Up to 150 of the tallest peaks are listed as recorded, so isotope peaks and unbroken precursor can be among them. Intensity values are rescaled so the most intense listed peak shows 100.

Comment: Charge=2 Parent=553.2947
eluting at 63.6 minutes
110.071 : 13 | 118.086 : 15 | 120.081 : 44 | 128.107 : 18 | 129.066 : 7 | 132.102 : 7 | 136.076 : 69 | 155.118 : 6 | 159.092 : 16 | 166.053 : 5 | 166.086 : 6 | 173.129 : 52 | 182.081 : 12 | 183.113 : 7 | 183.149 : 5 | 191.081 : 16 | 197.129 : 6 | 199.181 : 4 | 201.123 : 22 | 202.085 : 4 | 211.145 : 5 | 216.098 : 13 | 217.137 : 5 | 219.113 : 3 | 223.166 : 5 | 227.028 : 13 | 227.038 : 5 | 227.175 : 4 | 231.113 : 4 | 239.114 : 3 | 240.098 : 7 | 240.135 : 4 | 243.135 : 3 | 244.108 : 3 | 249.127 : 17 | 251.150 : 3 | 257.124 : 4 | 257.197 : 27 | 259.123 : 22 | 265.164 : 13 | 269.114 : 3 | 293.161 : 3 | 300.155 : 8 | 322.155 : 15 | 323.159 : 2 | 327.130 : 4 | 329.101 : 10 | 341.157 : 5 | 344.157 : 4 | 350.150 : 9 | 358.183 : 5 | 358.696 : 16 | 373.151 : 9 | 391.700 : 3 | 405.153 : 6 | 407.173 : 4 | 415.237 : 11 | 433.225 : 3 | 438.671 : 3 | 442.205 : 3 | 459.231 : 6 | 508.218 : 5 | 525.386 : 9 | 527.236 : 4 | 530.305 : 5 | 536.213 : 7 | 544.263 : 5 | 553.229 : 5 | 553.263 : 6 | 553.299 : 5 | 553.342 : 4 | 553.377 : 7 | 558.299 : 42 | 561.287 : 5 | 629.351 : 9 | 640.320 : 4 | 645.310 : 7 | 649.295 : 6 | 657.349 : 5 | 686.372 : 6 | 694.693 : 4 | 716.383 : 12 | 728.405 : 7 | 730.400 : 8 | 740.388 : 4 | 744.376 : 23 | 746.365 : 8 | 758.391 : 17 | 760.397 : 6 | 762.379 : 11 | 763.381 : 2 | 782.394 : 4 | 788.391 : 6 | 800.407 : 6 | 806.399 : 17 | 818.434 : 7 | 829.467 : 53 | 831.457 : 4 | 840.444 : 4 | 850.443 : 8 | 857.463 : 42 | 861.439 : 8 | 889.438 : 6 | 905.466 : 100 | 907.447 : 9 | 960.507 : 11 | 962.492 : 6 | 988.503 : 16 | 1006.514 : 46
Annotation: y1 at 118.086, y2 at 249.127, y6 at 818.434, y7 at 905.466, y8 at 1006.514, b2 at 201.123, b5 at 558.299, b6 at 744.376, b7 at 857.463, b8 at 988.503, b2-18 at 183.113, b7-17 at 840.444, a2 at 173.129, a5 at 530.305, a6 at 716.383, a7 at 829.467, a8 at 960.507, prec^2+ at 553.299, SNR internal at 358.183, TSNR internal at 459.231, SNRW internal at 544.263, imm. W at 159.092
Possible sequences:
- VTSNRWLMV (99%)
Chemical formula: C49H80N14O13S
Explained intensity: 41%
Bond coverage: 7 of 8
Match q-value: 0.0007
Protein's organism: Homo sapiens
Precursor neutral mass: 1104.575 Da
Residues whose order the peaks leave open: N4-R5

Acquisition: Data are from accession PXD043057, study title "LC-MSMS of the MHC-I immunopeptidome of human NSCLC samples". Sample: Homo sapiens. Sample details: material: lung tumor tissue; clinical group: non-small cell lung carcinoma; extract: MHC class I immunoprecipitation (W6/32), eluted peptides. Protease: none. The instrument in this experiment was orbitrap.